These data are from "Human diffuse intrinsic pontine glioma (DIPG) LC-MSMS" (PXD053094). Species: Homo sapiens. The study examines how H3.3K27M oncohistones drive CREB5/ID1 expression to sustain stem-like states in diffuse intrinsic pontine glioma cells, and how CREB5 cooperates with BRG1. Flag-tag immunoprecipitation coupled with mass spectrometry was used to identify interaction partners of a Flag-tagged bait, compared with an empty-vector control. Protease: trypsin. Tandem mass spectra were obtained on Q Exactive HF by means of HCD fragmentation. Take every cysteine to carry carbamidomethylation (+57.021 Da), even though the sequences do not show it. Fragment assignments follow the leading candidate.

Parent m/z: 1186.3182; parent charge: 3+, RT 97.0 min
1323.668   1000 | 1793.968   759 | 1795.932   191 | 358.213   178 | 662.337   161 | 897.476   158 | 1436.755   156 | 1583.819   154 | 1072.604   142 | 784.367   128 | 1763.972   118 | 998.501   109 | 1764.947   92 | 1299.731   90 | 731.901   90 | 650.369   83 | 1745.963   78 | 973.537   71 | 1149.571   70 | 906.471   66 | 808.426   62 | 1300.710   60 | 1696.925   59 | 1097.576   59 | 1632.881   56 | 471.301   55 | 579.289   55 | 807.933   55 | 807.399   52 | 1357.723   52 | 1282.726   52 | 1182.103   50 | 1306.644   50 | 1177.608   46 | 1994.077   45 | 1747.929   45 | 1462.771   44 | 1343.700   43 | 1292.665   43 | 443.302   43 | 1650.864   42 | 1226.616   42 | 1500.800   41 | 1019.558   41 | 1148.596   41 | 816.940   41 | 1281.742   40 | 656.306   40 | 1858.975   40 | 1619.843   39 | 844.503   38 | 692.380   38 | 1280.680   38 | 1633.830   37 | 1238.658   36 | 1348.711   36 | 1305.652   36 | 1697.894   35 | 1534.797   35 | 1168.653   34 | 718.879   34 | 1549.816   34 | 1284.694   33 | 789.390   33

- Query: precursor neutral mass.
  Evaluating 3 × (m/z − 1.00728) gives 3555.933 Da.

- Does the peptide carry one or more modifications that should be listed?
  No, there is none to report.

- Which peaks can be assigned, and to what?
  656.306 y5, 784.367 y7 +GA, 998.501 y9 +TI, 1097.576 y10 +V, 1226.616 y11 +E, 1323.668 y12 +P, 662.337 y12++, 1436.755 y13 +L, 718.879 y13++, 1583.819 y14 +F, 1696.925 y15 +I, 1793.968 y16 +P, 897.476 y16++, 1994.077 y18 +SI, 844.503 b7, 973.537 b8 +E, 1072.604 b9 +V, 1299.731 b11 +LN, 650.369 b11++, 731.901 b12++ +Y, 1650.864 b14 +TS, 1763.972 b15 +I, 1305.652 y12-H2O, 1306.644 y12-NH3, 1177.608 y21-H2O++, 1348.711 y24-NH3++, 1168.653 b10-NH3, 1281.742 b11-H2O, 1632.881 b14-H2O, 1633.830 b14-NH3, 816.940 b14-H2O++, 1745.963 b15-H2O, 358.213 int PIF, 471.301 int IPIF

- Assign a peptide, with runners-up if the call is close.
  LLVQDKFEVLNYTSIPIFLPEVTIGAHQTDR
Reliability: 0.99

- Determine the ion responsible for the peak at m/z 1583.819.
  The peak at m/z 1583.819 is the ion y14, which here means the last 14 residues (FLPEVTIGAHQTDR), charge 1+.

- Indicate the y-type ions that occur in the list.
  y5, y7, y9, y10, y11, y12, y13, y14, y15, y16 and y18.

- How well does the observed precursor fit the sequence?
  That is an error of +9.8 ppm, since the calculated m/z is 1186.3065.